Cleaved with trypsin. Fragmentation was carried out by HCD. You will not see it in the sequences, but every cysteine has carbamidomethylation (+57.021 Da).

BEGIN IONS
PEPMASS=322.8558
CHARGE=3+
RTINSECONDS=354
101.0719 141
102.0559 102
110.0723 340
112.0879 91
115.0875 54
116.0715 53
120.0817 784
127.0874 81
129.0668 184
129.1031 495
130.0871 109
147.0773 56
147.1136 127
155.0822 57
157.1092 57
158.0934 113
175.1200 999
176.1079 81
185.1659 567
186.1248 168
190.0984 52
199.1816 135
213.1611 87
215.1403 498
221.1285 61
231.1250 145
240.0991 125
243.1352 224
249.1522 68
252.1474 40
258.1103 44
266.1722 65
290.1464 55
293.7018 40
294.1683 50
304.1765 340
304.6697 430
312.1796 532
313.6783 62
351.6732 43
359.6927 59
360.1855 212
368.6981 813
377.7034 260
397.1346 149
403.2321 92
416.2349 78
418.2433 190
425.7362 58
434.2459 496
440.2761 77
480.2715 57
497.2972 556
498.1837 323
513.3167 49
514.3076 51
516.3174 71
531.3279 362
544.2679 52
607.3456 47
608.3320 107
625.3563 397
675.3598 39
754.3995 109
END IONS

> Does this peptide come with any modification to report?
None.

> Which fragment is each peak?
101.0719 immonium Q; 102.0559 immonium E; 110.0723 immonium H; 112.0879 immonium R-NH3; 157.1092 y1-H2O; 158.0934 y1-NH3; 175.1200 y1; 185.1659 a2; 186.1248 int GK; 213.1611 b2; 215.1403 int LE-CO; 240.0991 int EQ-H2O; 243.1352 int LE; 249.1522 y4^2; 258.1103 int EQ; 294.1683 y2-H2O; 304.6697 y5-NH3^2; 312.1796 y2; 368.6981 y6-H2O^2; 377.7034 y6^2; 425.7362 y7-NH3^2; 434.2459 y7^2; 440.2761 y3; 480.2715 y4-NH3; 497.2972 y4; 608.3320 y5-NH3; 625.3563 y5; 754.3995 y6

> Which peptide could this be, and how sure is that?
1) VLEQGKHR (prob. 0.99)

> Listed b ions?
b2.

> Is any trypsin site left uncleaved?
1 altogether: after K6.